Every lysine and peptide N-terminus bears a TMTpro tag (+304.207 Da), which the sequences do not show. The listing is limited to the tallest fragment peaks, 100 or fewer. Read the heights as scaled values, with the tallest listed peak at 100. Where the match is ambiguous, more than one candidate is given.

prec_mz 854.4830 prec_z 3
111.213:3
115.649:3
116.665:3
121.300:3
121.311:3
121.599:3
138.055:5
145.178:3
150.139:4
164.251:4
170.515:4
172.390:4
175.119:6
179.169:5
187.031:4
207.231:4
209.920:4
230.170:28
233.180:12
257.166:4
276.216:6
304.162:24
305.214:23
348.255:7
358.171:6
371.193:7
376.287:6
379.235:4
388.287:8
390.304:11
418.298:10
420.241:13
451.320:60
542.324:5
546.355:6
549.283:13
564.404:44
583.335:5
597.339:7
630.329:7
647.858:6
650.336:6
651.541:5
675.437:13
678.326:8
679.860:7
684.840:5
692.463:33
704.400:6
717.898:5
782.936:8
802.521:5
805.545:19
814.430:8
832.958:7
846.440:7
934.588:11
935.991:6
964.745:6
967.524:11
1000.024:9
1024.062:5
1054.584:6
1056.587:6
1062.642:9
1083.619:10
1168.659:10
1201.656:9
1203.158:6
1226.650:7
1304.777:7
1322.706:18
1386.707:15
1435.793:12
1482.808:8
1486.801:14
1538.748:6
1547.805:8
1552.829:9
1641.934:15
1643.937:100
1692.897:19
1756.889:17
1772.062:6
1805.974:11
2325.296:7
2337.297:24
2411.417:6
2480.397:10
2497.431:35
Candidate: DEEKM(ox)ELQEIQLK [50%]; else DEEKM(ox)EIQEIQLK [50%]
The sequence fits with Ile and with Leu.
Labelled peaks (first sequence): 451.320 -> y1 | 564.404 -> y2 | 692.463 -> y3 | 305.214 -> cleaved tag | 1692.897 -> b9-CH4SO | 805.545 -> y4 | 1322.706 -> b6-CH4SO | 1756.889 -> b9 | 1386.707 -> b6 | 675.437 -> y3-NH3 | 420.241 -> b1 | 549.283 -> b2 | 1435.793 -> b7-CH4SO | 934.588 -> y5 | 1805.974 -> b10-CH4SO | 1062.642 -> y6 | 814.430 -> b8^2 | 678.326 -> b3 | 1304.777 -> y8 | 371.193 -> int(ELQ) | 650.336 -> a3 | 717.898 -> y9-NH3^2

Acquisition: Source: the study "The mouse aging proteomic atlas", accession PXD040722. Organism: Mus musculus. Experimental condition: strain: C57BL/6J; genotype: wild type; mixed in run: ages 6, 15, 24 and 30 months. Protease: trypsin. Mass spectrometer: Orbitrap Fusion Lumos.